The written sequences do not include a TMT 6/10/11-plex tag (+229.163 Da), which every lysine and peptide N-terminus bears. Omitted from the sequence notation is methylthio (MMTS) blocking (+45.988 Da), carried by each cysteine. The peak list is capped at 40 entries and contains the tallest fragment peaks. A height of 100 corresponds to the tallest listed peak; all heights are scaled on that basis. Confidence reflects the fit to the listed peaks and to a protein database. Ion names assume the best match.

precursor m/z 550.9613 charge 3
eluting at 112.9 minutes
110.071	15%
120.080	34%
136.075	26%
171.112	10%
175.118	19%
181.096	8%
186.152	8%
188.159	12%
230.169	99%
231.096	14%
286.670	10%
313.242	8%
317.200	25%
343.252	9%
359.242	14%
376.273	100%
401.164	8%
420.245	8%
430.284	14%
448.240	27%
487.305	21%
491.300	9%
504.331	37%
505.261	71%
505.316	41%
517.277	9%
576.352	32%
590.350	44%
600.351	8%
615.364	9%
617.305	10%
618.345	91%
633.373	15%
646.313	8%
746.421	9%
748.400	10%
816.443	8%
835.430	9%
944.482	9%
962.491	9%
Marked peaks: 376.273 y1, 504.331 y2, 633.373 y3, 748.400 y4, 835.430 y5, 317.200 b1, 448.240 b2, 505.261 b3, 618.345 b4, 816.443 b6, 487.305 y2-17, 615.364 y3-18, 420.245 a2, 590.350 a4, 171.112 int GL, 401.164 int PTSD, 230.169 intact tag
First choice: SMGLPTSDEQK
Assignment confidence: confident, 99%
PTMs: only the fixed ones | Chemical formula: C64[13C]8H121N15[15N]2O24S | Explained intensity: 64% | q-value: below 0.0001 | Residues the ladder does not order: P5-T6

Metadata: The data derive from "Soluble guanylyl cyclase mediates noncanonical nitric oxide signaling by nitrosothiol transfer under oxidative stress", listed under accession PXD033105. Organisms in this study: Mus musculus and Rattus norvegicus. Digestion: trypsin. The mass spectrometer used for acquisition was Q Exactive HF.